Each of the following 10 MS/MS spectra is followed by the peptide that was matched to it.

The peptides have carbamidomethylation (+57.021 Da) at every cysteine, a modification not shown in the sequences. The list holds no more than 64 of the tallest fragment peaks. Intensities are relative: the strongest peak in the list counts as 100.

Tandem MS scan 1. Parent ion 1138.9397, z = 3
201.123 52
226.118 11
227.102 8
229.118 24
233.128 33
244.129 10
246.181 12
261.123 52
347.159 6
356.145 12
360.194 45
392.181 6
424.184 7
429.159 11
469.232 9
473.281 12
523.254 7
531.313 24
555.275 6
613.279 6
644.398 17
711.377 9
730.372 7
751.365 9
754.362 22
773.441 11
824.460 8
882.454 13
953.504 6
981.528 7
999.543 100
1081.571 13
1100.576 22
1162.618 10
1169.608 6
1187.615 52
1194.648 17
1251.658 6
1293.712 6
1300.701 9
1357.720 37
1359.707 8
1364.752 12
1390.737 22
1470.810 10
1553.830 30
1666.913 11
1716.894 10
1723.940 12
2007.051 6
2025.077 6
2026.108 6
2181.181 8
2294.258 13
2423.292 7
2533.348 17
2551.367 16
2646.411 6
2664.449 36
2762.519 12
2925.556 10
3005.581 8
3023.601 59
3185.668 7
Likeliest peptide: DIYPYVIQELRPTLNELGISTPEELGLDKV - 0.98
Matched peaks: y2 = 246.181, y5 = 531.313, y6 = 644.398, y7 = 773.441, y9 = 999.543, y10 = 1100.576, y11 = 1187.615, y12 = 1300.701, y13 = 1357.720, y14 = 1470.810, y19 = 2025.077, y20 = 2181.181, y21 = 2294.258, y22 = 2423.292, y23 = 2551.367, y24 = 2664.449, y27 = 3023.601, b2 = 229.118, b3 = 392.181, b6 = 751.365, b11 = 1390.737, y9-H2O = 981.528, y11-H2O = 1169.608, y19-H2O = 2007.051, y23-H2O = 2533.348, y24-H2O = 2646.411, a2 = 201.123, int PE = 227.102, int YP-CO = 233.128, int DK = 244.129, int YP = 261.123, int PEE = 356.145, int PYV = 360.194, int YPY = 424.184, int PEEL = 469.232, int YPYV = 523.254, int PTLNE = 555.275, int PYVIQE = 730.372

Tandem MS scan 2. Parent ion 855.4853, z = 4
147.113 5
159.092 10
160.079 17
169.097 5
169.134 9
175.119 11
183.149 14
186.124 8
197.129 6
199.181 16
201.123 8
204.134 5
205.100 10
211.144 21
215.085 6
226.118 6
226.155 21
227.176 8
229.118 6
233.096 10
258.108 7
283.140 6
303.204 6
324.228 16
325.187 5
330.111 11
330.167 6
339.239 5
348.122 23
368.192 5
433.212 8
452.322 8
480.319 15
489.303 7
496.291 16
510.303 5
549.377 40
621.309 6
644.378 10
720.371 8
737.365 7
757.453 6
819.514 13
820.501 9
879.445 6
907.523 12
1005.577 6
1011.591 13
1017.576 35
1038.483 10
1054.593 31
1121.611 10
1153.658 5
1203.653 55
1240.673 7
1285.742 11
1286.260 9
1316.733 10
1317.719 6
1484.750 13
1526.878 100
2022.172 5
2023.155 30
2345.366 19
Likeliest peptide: MTDLTSSIPKPLLPVGNKPLIWYPLNLLER - 0.90
Matched peaks: y1 = 175.119, y5 = 644.378, y6 = 757.453, y8 = 1017.576, y9 = 1203.653, y10 = 1316.733, y12 = 1526.878, y17 = 2022.172, y17++ = 1011.591, y20 = 2345.366, y22++ = 1285.742, b2 = 233.096, b3 = 348.122, b2-H2O = 215.085, b3-H2O = 330.111, a2 = 205.100, int PV-CO = 169.134, int IP-CO = 183.149, int PV = 197.129, int LL-CO = 199.181, int SI = 201.123, int IP = 211.144, int PK = 226.155, int LL = 227.176, int DL = 229.118, int PLL = 324.228, int PLN = 325.187, int TDL = 330.167, int IPK = 339.239, int PVGN = 368.192, int KPLL = 452.322, int PVGNK = 496.291, int PKPLL = 549.377, Imm-W = 159.092

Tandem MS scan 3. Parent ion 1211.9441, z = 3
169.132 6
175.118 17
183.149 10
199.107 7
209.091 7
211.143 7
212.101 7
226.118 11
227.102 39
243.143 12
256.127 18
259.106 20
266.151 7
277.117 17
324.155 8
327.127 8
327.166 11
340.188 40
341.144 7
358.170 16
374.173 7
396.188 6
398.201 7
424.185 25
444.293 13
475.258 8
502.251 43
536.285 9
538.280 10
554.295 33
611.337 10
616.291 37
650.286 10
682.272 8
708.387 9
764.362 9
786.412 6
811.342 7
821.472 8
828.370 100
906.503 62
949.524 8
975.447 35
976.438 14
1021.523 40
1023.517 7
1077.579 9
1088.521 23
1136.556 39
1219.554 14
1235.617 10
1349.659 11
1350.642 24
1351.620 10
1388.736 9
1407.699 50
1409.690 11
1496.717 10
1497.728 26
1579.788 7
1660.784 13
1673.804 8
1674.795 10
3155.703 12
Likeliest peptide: NKDPVPPELTGLLQQSQDPLLMMLFPDNPEEK - 0.90
Matched peaks: y4 = 502.251, y5 = 616.291, y7 = 828.370, y8 = 975.447, y9 = 1088.521, y10 = 1219.554, y14 = 1673.804, b2 = 243.143, b3 = 358.170, b5 = 554.295, y7-NH3 = 811.342, b2-NH3 = 226.118, b3-NH3 = 341.144, b5-H2O = 536.285, int PPE = 324.155, int PDN = 327.127, int PEL = 340.188, int PELTGL = 611.337, y14 isotope = 1674.795

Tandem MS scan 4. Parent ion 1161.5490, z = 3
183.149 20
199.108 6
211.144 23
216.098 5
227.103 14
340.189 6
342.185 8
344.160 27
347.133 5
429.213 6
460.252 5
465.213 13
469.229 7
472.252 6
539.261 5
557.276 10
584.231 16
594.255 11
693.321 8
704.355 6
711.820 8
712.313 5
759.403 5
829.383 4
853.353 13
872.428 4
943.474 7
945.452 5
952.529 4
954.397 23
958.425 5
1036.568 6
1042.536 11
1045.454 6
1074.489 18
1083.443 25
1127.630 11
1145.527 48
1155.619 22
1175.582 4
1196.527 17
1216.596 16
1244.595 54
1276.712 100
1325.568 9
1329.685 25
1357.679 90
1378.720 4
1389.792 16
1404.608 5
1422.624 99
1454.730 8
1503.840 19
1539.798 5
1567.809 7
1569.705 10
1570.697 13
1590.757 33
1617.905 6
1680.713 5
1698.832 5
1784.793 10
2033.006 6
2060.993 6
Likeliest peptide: SDLRPGSTMEAVLPIMSQFPEIETCVECSAK - 0.99
Matched peaks: y4 = 465.213, y5 = 594.255, y6 = 693.321, y7 = 853.353, y8 = 954.397, y9 = 1083.443, y10 = 1196.527, y11 = 1325.568, y12 = 1422.624, y12++ = 711.820, y13 = 1569.705, y15 = 1784.793, y16++ = 958.425, b4 = 472.252, b9 = 945.452, b10 = 1074.489, b11 = 1145.527, b12 = 1244.595, b13 = 1357.679, b14 = 1454.730, b15 = 1567.809, b19 = 2060.993, y12-H2O = 1404.608, y14-NH3 = 1680.713, a12 = 1216.596, a13 = 1329.685, int LP-CO = 183.149, int PE-CO = 199.108, int LP = 211.144, int SQ = 216.098, int PE = 227.103, int PEI = 340.189, int PIM = 342.185, int PEIE = 469.229, int PIMSQ = 557.276, y13 isotope = 1570.697

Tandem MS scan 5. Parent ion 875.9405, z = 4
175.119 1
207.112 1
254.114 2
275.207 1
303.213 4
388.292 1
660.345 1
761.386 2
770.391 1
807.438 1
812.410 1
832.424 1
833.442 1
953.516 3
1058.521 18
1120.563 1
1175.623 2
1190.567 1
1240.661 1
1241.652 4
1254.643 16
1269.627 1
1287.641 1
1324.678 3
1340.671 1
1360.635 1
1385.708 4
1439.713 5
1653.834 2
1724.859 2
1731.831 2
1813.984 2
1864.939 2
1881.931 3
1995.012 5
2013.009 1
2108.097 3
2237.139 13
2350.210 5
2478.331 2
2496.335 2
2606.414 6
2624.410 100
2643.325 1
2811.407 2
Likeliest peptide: FSPSSIAPAPQHSELSPATAAQAPVPEATGGAGDKR - 0.90
Matched peaks: y1 = 175.119, y2 = 303.213, y7 = 660.345, y8 = 761.386, y9 = 832.424, y11 = 1058.521, y13 = 1254.643, y20 = 1864.939, y27 = 2643.325, y29 = 2811.407, a2 = 207.112

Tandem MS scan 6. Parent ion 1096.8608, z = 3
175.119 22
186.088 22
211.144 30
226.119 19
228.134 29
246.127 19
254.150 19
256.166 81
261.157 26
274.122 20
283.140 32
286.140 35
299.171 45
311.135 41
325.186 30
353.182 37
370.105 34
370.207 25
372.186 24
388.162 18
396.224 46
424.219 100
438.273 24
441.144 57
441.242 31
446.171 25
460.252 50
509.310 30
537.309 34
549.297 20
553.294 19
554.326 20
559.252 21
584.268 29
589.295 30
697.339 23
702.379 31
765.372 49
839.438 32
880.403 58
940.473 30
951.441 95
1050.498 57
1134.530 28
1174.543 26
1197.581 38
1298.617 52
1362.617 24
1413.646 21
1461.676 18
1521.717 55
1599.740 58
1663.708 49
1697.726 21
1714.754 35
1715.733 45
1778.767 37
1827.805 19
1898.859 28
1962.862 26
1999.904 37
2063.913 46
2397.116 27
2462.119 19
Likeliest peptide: AAIANLCIGDLITAIDGEDTSSM[Oxidation]THLEAQNK - 0.98
Matched peaks: y2 = 261.157, y4 = 460.252, y5 = 589.295, y6 = 702.379, y7 = 839.438, y8 = 940.473, y10 = 1174.543, y12 = 1362.617, y15 = 1663.708, y16 = 1778.767, y18 = 1962.862, y19 = 2063.913, y23 = 2462.119, b3 = 256.166, b5 = 441.242, b6 = 554.326, y3-NH3 = 372.186, y5-H2O++ = 286.140, y11-CH4SO = 1197.581, y13-CH4SO = 1413.646, y16-CH4SO = 1714.754, y18-CH4SO = 1898.859, y19-CH4SO = 1999.904, b5-NH3 = 424.219, b6-NH3 = 537.309, b7-NH3 = 697.339, int IAN = 299.171, int AIAN = 370.207, int NLC = 388.162, int CIGD = 446.171

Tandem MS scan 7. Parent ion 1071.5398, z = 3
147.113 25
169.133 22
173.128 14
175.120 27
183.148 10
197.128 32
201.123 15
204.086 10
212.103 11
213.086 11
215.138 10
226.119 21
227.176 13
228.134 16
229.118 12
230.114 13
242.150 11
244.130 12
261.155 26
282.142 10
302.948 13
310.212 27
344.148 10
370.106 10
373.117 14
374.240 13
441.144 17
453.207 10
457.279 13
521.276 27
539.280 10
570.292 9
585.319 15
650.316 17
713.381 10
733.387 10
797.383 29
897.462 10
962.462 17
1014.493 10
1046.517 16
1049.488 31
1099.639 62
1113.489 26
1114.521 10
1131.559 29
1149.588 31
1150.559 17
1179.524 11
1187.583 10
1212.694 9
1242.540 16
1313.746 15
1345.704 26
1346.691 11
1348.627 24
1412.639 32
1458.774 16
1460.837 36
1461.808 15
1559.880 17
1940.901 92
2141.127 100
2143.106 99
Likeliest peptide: KDDLLQTTSFPVLLTQGLESNDFEM[Oxidation]LNK - 0.99
Matched peaks: y1 = 147.113, y2 = 261.155, y3 = 374.240, y4 = 521.276, y5 = 650.316, y6 = 797.383, y9 = 1113.489, y10 = 1242.540, y12 = 1412.639, b2 = 244.130, b5 = 585.319, b6 = 713.381, b10 = 1149.588, b12 = 1345.704, b13 = 1458.774, b24++ = 1346.691, y4-CH4SO = 457.279, y6-CH4SO = 733.387, y8-CH4SO = 962.462, y9-CH4SO = 1049.488, b2-H2O = 226.119, b8-H2O = 897.462, b10-H2O = 1131.559, int PVL = 310.212, int DDL = 344.148

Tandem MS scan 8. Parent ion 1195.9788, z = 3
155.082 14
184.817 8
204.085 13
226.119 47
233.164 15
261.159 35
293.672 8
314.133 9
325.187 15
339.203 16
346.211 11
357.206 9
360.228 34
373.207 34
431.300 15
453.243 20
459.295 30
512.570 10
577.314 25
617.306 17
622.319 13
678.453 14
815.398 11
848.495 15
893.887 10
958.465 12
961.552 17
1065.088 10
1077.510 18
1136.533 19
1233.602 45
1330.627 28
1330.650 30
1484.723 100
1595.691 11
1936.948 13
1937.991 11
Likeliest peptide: LFVVVPDAPLQIILMPQVQPGPPPCPVFYPEK - 0.90
Matched peaks: y3 = 373.207, y9 = 1136.533, y10 = 1233.602, y10++ = 617.306, y11 = 1330.650, y13 = 1484.723, y17 = 1936.948, b2 = 261.159, b3 = 360.228, b4 = 459.295, a2 = 233.164, a4 = 431.300, int PG = 155.082, int PQ = 226.119, int PQV = 325.187, int PLQ = 339.203, int FVV = 346.211, int PQVQ = 453.243, int PDAPLQ = 622.319, int PLQIIL = 678.453

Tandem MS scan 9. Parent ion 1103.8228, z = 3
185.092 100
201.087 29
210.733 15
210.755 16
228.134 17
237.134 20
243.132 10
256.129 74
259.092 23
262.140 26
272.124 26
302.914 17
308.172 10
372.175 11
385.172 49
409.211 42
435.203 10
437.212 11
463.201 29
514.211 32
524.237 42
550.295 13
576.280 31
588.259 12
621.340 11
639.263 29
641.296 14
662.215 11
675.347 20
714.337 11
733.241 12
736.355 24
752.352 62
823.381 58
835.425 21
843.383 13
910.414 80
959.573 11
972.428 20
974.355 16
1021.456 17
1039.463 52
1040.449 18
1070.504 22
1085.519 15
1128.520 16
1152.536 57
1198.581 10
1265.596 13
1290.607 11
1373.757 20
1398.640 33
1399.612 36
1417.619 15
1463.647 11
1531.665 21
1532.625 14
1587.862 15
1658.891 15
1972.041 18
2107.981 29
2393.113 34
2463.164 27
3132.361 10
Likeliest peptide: [Acetyl]-AAAEEGCDAGVEADRELEELLESALDDFDK - 0.99
Matched peaks: y2 = 262.140, y3 = 409.211, y4 = 524.237, y5 = 639.263, y6 = 752.352, y7 = 823.381, y8 = 910.414, y9 = 1039.463, y10 = 1152.536, y18 = 2107.981, y21 = 2393.113, y25++ = 1398.640, b2 = 185.092, b3 = 256.129, b4 = 385.172, b5 = 514.211, b10 = 974.355, y9-H2O = 1021.456, a3 = 228.134, int AE = 201.087, int EL = 243.132, int EE = 259.092, int AAE = 272.124, int ELE = 372.175

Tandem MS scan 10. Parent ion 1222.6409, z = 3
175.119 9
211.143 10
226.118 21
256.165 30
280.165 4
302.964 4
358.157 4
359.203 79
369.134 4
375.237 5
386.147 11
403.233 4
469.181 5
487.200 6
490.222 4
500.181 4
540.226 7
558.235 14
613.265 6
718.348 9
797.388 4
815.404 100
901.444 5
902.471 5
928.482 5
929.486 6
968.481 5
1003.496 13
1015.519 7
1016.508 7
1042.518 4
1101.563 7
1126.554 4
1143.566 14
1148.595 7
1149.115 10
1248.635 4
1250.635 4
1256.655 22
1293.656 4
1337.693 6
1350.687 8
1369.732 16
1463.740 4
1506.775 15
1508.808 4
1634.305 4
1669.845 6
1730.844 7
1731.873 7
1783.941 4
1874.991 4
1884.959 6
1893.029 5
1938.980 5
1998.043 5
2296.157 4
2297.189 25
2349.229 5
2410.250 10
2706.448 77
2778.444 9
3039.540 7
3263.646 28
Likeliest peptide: AALFPQCTAPSILPSDITLYHLIQSLPPFDPSR - 0.90
Matched peaks: y1 = 175.119, y3 = 359.203, y6 = 718.348, y7 = 815.404, y8 = 928.482, y9 = 1015.519, y10 = 1143.566, y11 = 1256.655, y12 = 1369.732, y20 = 2296.157, y20++ = 1148.595, y24 = 2706.448, y29 = 3263.646, b3 = 256.165, b4 = 403.233, b16 = 1669.845, b21 = 2297.189, b22 = 2410.250, y7-H2O = 797.388, b11-H2O = 1126.554, a4 = 375.237, int LP = 211.143, int PQ = 226.118, int PQC = 386.147, int PQCTA = 558.235, y8 isotope = 929.486

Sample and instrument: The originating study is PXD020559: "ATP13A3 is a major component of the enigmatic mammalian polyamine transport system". Species sampled: Cricetulus griseus. Proteins were cut into peptides with trypsin. The experiment used Q Exactive HF as its mass spectrometer. Where isotope peaks gave a fragment's charge, it was converted to its singly charged m/z.